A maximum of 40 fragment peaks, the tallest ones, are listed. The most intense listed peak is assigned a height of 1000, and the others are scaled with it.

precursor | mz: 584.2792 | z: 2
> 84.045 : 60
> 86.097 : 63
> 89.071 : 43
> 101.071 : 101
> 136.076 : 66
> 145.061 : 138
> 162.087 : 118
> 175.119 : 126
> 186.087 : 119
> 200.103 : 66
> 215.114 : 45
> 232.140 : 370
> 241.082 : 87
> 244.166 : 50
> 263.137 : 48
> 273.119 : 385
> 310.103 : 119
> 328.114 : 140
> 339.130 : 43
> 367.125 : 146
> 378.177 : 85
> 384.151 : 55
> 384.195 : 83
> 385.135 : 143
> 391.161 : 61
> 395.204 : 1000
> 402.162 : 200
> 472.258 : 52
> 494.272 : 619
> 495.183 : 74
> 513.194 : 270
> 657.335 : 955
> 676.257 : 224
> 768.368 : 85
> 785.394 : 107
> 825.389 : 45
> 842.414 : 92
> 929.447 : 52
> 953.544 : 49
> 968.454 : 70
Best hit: AQYGFEPMPK, probability 0.90
Mods: none
Monoisotopic mass: 1166.5430 Da
Matched intensity: 7%
Protein match: Uncharacterized protein (NVIE_001390, A0A060HMC0)
Species: Nitrososphaera viennensis
Order taken from the database: A1-Q2, Y3-E6, P7-M8, P9-K10
Fragment assignments: 101.071 Q immonium, 968.454 y8, 200.103 b2, 136.076 Y immonium, 84.045 E-H2O immonium, 472.258 y4, 244.166 y2

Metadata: Sample organism: Nitrososphaera viennensis EN76. Sample conditions: strain: EN76; material: membrane fraction; medium: freshwater medium with ammonium chloride and pyruvate; setting: continuous bioreactor culture; extract: n-dodecyl-beta-D-maltoside solubilised membrane proteins, gel bands. Proteolytic enzyme: trypsin. Instrument | Q Exactive HF. These are deconvoluted peaks, so an ion of higher charge, the precursor included, can appear at its 1+ m/z.